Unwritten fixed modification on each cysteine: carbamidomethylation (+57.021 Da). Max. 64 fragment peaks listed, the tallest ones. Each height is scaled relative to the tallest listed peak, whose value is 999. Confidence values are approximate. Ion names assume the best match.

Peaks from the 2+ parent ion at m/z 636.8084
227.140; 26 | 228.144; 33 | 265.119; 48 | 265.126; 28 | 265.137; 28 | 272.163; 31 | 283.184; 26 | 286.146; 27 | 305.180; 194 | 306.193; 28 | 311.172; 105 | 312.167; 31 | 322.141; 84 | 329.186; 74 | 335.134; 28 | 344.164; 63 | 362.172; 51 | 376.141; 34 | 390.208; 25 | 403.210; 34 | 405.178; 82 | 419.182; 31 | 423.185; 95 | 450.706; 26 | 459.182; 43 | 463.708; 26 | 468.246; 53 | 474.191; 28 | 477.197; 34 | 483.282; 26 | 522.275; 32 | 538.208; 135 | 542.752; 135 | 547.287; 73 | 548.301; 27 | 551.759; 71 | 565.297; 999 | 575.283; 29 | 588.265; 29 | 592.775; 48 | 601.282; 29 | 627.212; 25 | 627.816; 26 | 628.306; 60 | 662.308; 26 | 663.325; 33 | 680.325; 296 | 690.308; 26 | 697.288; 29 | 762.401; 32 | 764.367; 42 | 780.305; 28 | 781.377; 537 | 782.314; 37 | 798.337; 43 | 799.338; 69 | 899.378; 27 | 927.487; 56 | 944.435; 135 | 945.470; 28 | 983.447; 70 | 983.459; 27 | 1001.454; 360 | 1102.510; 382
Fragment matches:
* 305.180 = y3
* 468.246 = y4
* 565.297 = y5
* 680.325 = y6
* 781.377 = y7
* 944.435 = y8
* 1001.454 = y9
* 1102.510 = y10
* 551.759 = y10++
* 601.282 = y11++
* 272.163 = b3
* 329.186 = b4
* 547.287 = y5-H2O
* 662.308 = y6-H2O
* 463.708 = y8-H2O++
* 983.447 = y9-H2O
* 542.752 = y10-H2O++
* 592.775 = y11-NH3++
* 311.172 = b4-H2O
* 575.283 = b6-H2O
* 690.308 = b7-H2O
* 627.816 = precursor-H2O++
* 628.306 = precursor-NH3++
* 265.119 = int. YT
* 322.141 = int. TGY
* 344.164 = int. PYT-H2O
* 362.172 = int. PYT
* 423.185 = int. TGYT
* 477.197 = int. YTDP
Interpretation: AVTGYTDPYTGK
Chance of being right: 0.99
Modified residues: none; Monoisotopic mass: 1271.6034 Da; Error: -0.9 ppm; Matched intensity: 76%; Backbone bonds with an ion: 9 of 11; Order not shown by the fragments: T10-K12

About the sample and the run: Recorded for this sample: extract: PBS wash with protease inhibitors. The protein sample was treated with trypsin for digestion. Acquired on timsTOF Pro.